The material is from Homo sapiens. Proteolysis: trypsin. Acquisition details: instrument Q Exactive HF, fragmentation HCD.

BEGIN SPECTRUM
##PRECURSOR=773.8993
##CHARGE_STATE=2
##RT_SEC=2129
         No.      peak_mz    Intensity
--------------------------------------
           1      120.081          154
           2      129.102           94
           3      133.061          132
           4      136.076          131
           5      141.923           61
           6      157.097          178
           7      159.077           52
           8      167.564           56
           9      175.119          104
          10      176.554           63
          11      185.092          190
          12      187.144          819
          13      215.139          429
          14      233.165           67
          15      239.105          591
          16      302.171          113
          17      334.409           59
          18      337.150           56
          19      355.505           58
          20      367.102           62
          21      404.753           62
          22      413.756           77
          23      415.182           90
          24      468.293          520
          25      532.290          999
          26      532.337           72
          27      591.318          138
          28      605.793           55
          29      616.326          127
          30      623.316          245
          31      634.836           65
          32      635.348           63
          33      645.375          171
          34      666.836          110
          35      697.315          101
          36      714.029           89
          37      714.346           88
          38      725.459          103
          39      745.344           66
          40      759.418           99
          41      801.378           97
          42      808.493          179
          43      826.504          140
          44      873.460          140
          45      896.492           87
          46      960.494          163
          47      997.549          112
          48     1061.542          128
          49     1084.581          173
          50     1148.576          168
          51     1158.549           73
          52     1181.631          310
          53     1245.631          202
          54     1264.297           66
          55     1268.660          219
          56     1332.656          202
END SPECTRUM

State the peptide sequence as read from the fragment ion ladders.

Neutral precursor mass: 1545.784 Da, from m/z 773.8993 at charge 2+.

From the C-terminus, the y series, with water plus one proton (19.018) as its origin:
y1 175.119: +156.101 = R
y ion 532.290: +357.171 = a gap that this step does not resolve
y ion 645.375: +113.085 = L/I
y ion 759.418: +114.043 = N
y ion 873.460: +114.042 = N
y ion 960.494: +87.034 = S
y ion 1061.542: +101.048 = T
y ion 1148.576: +87.034 = S
y ion 1245.631: +97.055 = P
y ion 1332.656: +87.025 = S
From the last y ion up to MH+: 214.14 = possibly L/I + T

b ladder, starting at 1.007 for a proton, read from the N-terminus:
b2 215.139: +214.132 = possibly L/I + T
b3 302.171: +87.032 = S

Combined: [gap 214.132]SPSTSNNL[gap 357.171]R. These steps give only the mass of each gap. L is written for L/I.

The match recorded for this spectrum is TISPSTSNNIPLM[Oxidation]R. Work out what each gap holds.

- TI: calculated 214.132, observed 214.132
- PLM[Oxidation]: calculated 357.172, observed 357.171
The peptide's calculated mass is 1545.782 Da.

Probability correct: 0.99
Assignments: y1 +R (175.12), y4 +PLM[Oxidation] (532.29), y5 +I (645.38), y6 +N (759.42), y7 +N (873.46), y8 +S (960.49), y9 +T (1061.54), y10 +S (1148.58), y11 +P (1245.63), y11²⁺ (623.32), y12 +S (1332.66), y12²⁺ (666.84), b2 +TI (215.14), b3 +S (302.17), y4-CH4SO (468.29), y8-CH4SO (896.49), y9-CH4SO (997.55), y10-CH4SO (1084.58), y11-CH4SO (1181.63), y11-CH4SO²⁺ (591.32), y12-CH4SO (1268.66), y12-CH4SO²⁺ (634.84), a2 (187.14), SP-CO internal (157.10), SP internal (185.09)